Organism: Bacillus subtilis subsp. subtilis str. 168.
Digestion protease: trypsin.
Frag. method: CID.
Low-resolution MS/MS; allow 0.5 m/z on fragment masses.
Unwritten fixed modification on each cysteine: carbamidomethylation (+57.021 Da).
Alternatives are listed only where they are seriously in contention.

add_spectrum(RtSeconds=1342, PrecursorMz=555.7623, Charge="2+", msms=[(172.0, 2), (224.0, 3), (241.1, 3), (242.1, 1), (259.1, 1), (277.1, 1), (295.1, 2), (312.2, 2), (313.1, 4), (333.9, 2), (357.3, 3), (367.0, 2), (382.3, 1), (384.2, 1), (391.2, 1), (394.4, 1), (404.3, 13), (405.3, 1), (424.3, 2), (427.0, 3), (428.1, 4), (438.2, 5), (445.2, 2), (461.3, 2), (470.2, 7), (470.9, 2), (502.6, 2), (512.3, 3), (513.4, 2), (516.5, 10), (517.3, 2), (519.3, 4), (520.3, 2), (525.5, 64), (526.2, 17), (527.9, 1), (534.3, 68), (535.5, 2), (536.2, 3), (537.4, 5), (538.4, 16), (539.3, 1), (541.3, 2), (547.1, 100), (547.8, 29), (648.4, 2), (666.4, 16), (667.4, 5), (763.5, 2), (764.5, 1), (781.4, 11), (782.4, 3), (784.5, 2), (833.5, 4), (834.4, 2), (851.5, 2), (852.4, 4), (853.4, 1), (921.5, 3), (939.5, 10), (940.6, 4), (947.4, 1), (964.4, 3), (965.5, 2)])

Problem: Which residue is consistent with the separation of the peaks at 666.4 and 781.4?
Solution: The separation is 115.0, consistent with aspartate (D) at residue mass 115.0.

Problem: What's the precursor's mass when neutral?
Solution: The m/z less the proton mass (1.00728), all multiplied by 2, is 1109.510 Da.

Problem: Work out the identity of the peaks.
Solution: 404.3 = y3 +RTK, 519.3 = y4 +D, 666.4 = y5 +F, 333.9 = y5^2+, 781.4 = y6 +D, 852.4 = y7 +A, 939.5 = y8 +S, 470.2 = y8^2+, 964.4 = b8, 921.5 = y8-H2O, 461.3 = y8-H2O^2+, 241.1 = b2-H2O, 313.1 = b3-NH3, 428.1 = b4-NH3, 547.1 = parent-H2O^2+, 405.3 = y3 isotope, 520.3 = y4 isotope, 667.4 = y5 isotope, 782.4 = y6 isotope, 853.4 = y7 isotope, 940.6 = y8 isotope, 965.5 = b8 isotope

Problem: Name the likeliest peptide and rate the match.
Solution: (carb)-QSADFDRTK - probable

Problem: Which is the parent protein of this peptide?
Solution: Ribose import binding protein RbsB (rbsB, P36949), residues 195 to 203.

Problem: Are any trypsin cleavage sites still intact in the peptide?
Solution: n = 1; after R7.